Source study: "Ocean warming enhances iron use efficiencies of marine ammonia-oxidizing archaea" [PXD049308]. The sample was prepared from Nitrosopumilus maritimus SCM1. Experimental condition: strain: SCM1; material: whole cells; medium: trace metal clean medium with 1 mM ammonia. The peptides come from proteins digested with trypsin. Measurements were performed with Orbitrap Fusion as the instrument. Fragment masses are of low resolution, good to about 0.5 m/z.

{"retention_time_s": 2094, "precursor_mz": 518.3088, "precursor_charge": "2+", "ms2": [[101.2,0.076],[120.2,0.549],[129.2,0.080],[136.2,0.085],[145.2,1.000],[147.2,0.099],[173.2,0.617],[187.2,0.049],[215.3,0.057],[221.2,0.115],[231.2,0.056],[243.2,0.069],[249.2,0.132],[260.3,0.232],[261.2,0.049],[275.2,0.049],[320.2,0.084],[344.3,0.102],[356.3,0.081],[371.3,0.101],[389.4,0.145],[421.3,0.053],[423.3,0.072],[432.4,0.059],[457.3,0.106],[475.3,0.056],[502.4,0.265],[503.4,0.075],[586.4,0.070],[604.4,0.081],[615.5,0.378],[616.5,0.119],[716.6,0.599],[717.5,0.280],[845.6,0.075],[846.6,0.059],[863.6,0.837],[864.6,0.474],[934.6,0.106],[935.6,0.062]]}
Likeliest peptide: TAFTIIELK [99%]
Modifications: none | Molecular formula: C49H82N10O14 | Calculated monoisotopic mass: 1034.6012 Da | Share of listed intensity explained: 84% | Cleavages seen: 8 of 8 | Protein: Small ribosomal subunit protein uS7 (rps7, A9A467)
Peak assignments: immonium F (120.2); y1-H2O (129.2); a2 (145.2); y1 (147.2); b2 (173.2); y2-NH3 (243.2); y2 (260.3); b3 (320.2); y3-H2O (371.3); y3 (389.4); b4 (421.3); y7-H2O^2 (423.3); y7^2 (432.4); y4 (502.4); y4 iso1 (503.4); y5 (615.5); y5 iso1 (616.5); y6 (716.6); y6 iso1 (717.5); y7-H2O (845.6); y7 (863.6); y7 iso1 (864.6); y8 (934.6); y8 iso1 (935.6)